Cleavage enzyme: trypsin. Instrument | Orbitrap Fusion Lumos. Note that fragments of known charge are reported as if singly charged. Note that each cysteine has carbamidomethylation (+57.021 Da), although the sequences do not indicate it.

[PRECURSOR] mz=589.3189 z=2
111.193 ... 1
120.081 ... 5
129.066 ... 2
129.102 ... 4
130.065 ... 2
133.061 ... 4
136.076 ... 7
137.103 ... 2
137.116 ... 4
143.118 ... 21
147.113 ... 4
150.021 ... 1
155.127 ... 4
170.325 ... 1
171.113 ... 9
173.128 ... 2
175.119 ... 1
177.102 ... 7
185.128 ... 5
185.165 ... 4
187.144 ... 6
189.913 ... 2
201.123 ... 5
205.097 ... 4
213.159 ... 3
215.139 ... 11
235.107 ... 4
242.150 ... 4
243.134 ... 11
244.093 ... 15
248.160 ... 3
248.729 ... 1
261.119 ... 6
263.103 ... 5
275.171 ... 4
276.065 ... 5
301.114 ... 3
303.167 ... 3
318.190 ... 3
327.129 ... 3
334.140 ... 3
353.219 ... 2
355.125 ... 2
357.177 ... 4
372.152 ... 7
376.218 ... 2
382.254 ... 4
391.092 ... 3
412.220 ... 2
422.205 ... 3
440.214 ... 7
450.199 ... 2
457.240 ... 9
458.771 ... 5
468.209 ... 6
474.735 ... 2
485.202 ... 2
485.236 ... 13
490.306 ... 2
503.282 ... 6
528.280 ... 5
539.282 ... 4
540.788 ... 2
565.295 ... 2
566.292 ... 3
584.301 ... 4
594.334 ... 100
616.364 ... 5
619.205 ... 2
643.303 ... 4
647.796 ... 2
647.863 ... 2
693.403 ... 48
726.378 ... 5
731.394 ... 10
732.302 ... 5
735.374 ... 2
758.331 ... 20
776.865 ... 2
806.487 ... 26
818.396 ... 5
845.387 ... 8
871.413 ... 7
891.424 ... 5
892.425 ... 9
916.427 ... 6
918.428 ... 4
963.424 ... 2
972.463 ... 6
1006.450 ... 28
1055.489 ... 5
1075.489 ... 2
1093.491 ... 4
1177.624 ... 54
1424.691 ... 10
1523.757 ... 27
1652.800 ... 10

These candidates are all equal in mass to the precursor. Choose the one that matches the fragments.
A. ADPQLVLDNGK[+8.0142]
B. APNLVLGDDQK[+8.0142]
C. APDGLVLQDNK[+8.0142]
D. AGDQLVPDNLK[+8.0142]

D
The b and y ions that match come to 1 for A, 1 for B, 1 for C and 10 for D.

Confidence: firm
Identified fragments:
* 129.066 = b2+
* 137.116 = y1-H2O+
* 155.127 = y1+
* 244.093 = b3+
* 301.114 = internal GDQ
* 327.129 = internal PDN
* 355.125 = b4-NH3+
* 357.177 = internal DQL
* 372.152 = b4+
* 382.254 = y3+
* 440.214 = internal PDNL
* 457.240 = a5+
* 458.771 = y8-H2O++
* 468.209 = b5-NH3+
* 485.236 = b5+
* 566.292 = b6-H2O+
* 584.301 = b6+
* 594.334 = y5+
* 693.403 = y6+
* 806.487 = y7+
* 1177.624 = precursor+